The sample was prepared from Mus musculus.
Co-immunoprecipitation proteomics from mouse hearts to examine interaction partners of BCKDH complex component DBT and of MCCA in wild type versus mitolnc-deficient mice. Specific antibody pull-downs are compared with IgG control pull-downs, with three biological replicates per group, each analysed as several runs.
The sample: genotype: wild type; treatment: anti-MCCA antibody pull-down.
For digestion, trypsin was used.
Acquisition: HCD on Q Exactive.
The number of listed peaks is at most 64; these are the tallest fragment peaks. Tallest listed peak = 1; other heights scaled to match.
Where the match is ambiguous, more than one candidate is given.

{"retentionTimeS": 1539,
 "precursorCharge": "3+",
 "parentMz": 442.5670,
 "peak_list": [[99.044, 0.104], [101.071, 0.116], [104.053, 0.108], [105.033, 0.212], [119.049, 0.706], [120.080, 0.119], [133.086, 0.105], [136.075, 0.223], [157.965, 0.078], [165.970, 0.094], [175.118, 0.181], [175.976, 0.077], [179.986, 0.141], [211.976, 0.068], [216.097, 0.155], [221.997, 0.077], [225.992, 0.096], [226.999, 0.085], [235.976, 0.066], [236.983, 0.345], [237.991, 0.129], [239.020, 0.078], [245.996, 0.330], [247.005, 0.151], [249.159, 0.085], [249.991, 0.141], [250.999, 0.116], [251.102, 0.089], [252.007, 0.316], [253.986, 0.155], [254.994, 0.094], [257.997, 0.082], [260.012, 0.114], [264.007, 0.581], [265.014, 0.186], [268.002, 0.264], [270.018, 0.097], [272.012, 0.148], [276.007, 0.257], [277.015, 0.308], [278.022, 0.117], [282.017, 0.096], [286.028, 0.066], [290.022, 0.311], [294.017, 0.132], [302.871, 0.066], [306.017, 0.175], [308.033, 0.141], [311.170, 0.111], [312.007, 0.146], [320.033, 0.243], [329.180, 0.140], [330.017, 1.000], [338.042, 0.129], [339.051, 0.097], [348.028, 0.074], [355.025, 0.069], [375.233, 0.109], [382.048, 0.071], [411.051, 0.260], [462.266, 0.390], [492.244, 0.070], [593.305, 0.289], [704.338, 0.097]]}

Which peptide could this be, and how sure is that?
NTLYLQMSSLR - high

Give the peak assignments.
101.071: Q immonium
104.053: M immonium
136.075: Y immonium
175.118: y1
216.097: b2
311.170: b3-H2O
329.180: b3
375.233: y3
462.266: y4
492.244: b4
593.305: y5
704.338: y6-NH3

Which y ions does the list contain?
y1, y3, y4 and y5.

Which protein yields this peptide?
Ig heavy chain V region 5-76 (P18529), residues 96 to 106 (shared; other genes: 14).

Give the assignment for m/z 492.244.
The m/z 492.244 peak is b4, meaning the first 4 residues (NTLY), charge 1+.

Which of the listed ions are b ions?
b2, b3 and b4.